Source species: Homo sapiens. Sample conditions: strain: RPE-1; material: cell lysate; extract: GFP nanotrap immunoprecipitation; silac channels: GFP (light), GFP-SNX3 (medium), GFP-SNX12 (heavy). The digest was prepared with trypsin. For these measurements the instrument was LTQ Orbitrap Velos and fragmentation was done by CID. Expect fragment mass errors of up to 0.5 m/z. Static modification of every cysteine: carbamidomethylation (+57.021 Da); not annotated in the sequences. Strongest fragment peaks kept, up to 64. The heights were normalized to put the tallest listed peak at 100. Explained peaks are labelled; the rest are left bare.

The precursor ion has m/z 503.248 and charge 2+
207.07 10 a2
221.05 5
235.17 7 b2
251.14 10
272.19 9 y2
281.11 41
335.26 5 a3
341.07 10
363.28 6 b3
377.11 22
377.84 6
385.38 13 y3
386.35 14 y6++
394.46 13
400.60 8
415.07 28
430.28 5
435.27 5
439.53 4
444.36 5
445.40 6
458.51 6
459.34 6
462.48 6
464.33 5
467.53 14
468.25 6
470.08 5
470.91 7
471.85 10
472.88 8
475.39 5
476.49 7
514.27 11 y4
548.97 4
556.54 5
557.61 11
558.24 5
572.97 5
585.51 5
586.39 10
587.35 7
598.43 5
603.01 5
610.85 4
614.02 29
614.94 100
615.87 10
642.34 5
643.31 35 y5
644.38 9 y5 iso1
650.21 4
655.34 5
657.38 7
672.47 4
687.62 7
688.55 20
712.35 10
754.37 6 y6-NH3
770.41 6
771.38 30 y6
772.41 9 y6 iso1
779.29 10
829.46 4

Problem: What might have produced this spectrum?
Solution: AYQEELSR(+10) - 99%